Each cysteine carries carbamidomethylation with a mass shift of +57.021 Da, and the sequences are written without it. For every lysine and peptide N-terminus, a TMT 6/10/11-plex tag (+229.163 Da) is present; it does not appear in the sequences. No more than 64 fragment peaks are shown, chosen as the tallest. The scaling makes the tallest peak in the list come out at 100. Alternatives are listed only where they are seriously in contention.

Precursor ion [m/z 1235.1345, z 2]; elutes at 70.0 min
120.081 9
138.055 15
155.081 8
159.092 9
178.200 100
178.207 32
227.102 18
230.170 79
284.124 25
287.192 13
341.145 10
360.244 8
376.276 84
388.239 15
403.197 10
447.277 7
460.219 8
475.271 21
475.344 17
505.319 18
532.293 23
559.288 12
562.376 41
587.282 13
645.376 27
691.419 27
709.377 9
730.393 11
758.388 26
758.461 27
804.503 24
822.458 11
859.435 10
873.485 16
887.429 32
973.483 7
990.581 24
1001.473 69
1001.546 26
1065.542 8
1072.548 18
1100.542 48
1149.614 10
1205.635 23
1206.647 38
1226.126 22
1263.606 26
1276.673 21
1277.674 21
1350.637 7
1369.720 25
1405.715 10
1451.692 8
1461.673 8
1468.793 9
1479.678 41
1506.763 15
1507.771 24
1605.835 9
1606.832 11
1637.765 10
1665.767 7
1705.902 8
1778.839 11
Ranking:
#1 GTSGPEENVYSEWLESVK 99%
Modified residues: only the fixed ones
Elemental formula: C104[13C]8H171N23[15N]2O37
Calculated mass: 2468.2477 Da
Mass error: +2.7 ppm
Explained intensity: 64%
Bond coverage: 16 of 17
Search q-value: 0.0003
Protein: Complement component C6 (C6, E9Q6D8)
Protein positions: 460-477
Species: Mus musculus
Precursor neutral mass: 2468.254 Da
Fragment annotation: 155.08: internal GP; 159.09: Imm-W; 227.10: internal PE; 230.17: tag ion; 284.12: internal GPE; 287.19: b1; 360.24: a2; 376.28: y1; 388.24: b2; 447.28: a3; 475.27: b3; 475.34: y2; 532.29: b4; 562.38: y3; 691.42: y4; 730.39: a6; 758.39: b6; 804.50: y5; 859.44: a7; 887.43: b7; 973.48: a8; 990.58: y6; 1001.47: b8; 1072.55: a9; 1100.54: b9; 1206.65: y8; 1226.13: prec-H2O(2+); 1263.61: b10; 1350.64: b11; 1369.72: y9; 1451.69: a12; 1461.67: b12-H2O; 1468.79: y10; 1479.68: b12; 1637.77: a13; 1665.77: b13; 1778.84: b14

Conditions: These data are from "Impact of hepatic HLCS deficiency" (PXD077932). Material from Mus musculus was analysed. Sample details: run type: fraction series; material: liver; genotype: Hlcs floxed; time: 24 h fasted; tmt mix: eGFP-injected control and iCre-injected Hlcs liver knockout; fraction: 14. Digest: trypsin. MS instrument: Orbitrap Fusion Lumos | fragmentation: HCD.